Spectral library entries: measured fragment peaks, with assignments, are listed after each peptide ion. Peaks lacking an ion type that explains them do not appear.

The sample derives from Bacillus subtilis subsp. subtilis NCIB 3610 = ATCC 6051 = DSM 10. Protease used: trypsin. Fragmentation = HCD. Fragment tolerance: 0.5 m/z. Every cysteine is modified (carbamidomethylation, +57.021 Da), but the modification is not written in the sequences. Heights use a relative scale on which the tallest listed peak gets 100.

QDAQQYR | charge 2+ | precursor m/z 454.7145
m=781.2 i=4 (y6 isotope)
m=780.3 i=11 (y6)
m=666.2 i=7 (y5 isotope)
m=665.2 i=26 (y5)
m=595.2 i=3 (y4 isotope)
m=594.2 i=19 (y4)
m=578.3 i=3 (y4-NH3 isotope)
m=577.2 i=18 (y4-NH3)
m=467.2 i=6 (y3 isotope)
m=466.1 i=35 (y3)
m=449.2 i=9 (y3-NH3)
m=448.1 i=2 (y3-H2O)
m=445.8 i=100 (prec-H2O(2+))
m=443.1 i=2 (b4)
m=427.1 i=2 (b4-NH3 isotope)
m=426.1 i=6 (b4-NH3)
m=425.1 i=3 (b4-H2O)
m=338.2 i=26 (y2)
m=315.2 i=9 (b3)
m=298.1 i=9 (b3-NH3)
m=244.1 i=5 (b2)
m=216.1 i=3 (a2)
Conf.: confident, 99%

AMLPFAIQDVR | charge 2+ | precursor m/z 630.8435
m=1058.5 i=8 (y9)
m=946.6 i=46 (y8 isotope)
m=945.4 i=100 (y8)
m=849.3 i=8 (y7 isotope)
m=848.4 i=32 (y7)
m=702.5 i=22 (y6 isotope)
m=701.3 i=43 (y6)
m=595.3 i=8 (y10(2+))
m=542.1 i=7 (b5-H2O)
m=518.3 i=7 (y4 isotope)
m=517.3 i=19 (y4)
m=500.2 i=7 (y4-NH3)
m=473.4 i=82 (y8(2+))
m=389.1 i=7 (y3)
m=316.2 i=28 (b3)
m=274.1 i=62 (y2)
m=203.1 i=44 (b2)
Conf.: confident, 99%

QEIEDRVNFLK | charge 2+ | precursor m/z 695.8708
m=1134.7 i=10 (y9 isotope)
m=1133.6 i=30 (y9)
m=1132.5 i=6 (b9 isotope)
m=1131.5 i=15 (b9)
m=1115.6 i=11 (b9-NH3 isotope)
m=1114.6 i=22 (b9-NH3)
m=1113.6 i=4 (b9-H2O)
m=1021.3 i=9 (y8 isotope)
m=1020.4 i=17 (y8)
m=1002.4 i=4 (y8-H2O)
m=985.3 i=9 (b8 isotope)
m=984.3 i=12 (b8)
m=968.5 i=8 (b8-NH3 isotope)
m=967.4 i=28 (b8-NH3)
m=892.5 i=6 (y7 isotope)
m=891.4 i=11 (y7)
m=874.4 i=11 (y7-NH3)
m=870.4 i=3 (b7)
m=776.5 i=13 (y6)
m=771.2 i=4 (b6)
m=754.3 i=7 (b6-NH3)
m=687.3 i=100 (prec-H2O(2+))
m=521.2 i=6 (y4)
m=492.7 i=9 (b8(2+))
m=482.2 i=8 (b4-H2O)
m=407.3 i=6 (y3)
m=371.2 i=6 (b3)
m=354.1 i=9 (b3-NH3)
m=353.1 i=7 (b3-H2O)
m=260.2 i=22 (y2)
m=258.1 i=28 (b2)
m=240.1 i=20 (b2-H2O)
m=230.2 i=24 (a2)
Conf.: confident, 99%

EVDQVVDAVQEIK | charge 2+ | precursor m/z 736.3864
m=1128.6 i=8 (y10)
m=1111.6 i=8 (y10-NH3)
m=1001.6 i=13 (y9 isotope)
m=1000.5 i=31 (y9)
m=902.5 i=35 (y8 isotope)
m=901.4 i=100 (y8)
m=803.3 i=17 (y7 isotope)
m=802.3 i=71 (y7)
m=688.2 i=6 (y6 isotope)
m=687.3 i=24 (y6)
m=652.2 i=6 (b6-H2O)
m=617.2 i=6 (y5 isotope)
m=616.3 i=19 (y5)
m=571.1 i=18 (b5)
m=553.2 i=21 (b5-H2O)
m=543.1 i=19 (a5)
m=518.2 i=8 (y4 isotope)
m=517.3 i=28 (y4)
m=500.2 i=17 (y4-NH3)
m=499.2 i=11 (y4-H2O)
m=473.1 i=6 (b4 isotope)
m=472.2 i=30 (b4)
m=454.2 i=34 (b4-H2O)
m=389.2 i=15 (y3)
m=371.2 i=28 (y3-H2O)
m=326.1 i=41 (b3-H2O)
m=229.1 i=30 (b2)
m=211.2 i=28 (b2-H2O)
m=201.1 i=64 (a2)
Conf.: confident, 99%